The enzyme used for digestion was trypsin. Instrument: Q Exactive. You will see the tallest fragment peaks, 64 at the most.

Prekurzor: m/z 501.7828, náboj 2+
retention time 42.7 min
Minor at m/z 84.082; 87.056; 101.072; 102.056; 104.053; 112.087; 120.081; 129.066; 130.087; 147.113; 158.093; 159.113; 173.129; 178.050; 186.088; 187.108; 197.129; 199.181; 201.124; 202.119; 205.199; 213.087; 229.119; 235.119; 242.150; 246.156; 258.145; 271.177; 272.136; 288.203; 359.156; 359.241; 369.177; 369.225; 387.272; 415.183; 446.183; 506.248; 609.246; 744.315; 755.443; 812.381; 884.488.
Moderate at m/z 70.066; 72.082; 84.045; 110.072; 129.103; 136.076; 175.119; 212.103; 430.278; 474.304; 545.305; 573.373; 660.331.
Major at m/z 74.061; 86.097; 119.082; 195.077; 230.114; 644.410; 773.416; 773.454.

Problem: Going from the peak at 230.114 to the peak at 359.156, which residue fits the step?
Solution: A residue mass of 129.043, that of glutamate (E), matches the observed gap of 129.042.

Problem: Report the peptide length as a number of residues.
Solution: 9 residues long.

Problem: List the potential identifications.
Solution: TQEAVSVLR
Confidence in the match: firm, 99%
Competing matches: none close

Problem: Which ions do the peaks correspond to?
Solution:
  72.08 immonium V
  74.06 a(1)
  84.05 immonium E-H2O
  86.10 immonium L/I
  101.07 immonium Q
  102.06 immonium E
  112.09 immonium R-NH3
  158.09 y(1)-NH3
  159.11 int(VS-CO)
  175.12 y(1)
  187.11 int(VS)
  202.12 a(2)
  212.10 b(2)-H2O
  213.09 b(2)-NH3
  230.11 b(2)
  258.15 int(AVS)
  271.18 y(2)-NH3
  288.20 y(2)
  359.16 b(3)
  387.27 y(3)
  474.30 y(4)
  573.37 y(5)
  644.41 y(6)
  755.44 y(7)-H2O
  773.45 y(7)
  884.49 y(8)-NH3
Probably mixed in: TQLDDAIAR (2+), giving y(2) 246.16, y(3) 359.24, y(4) 430.28, y(5) 545.31, y(6) 660.33, y(7) 773.42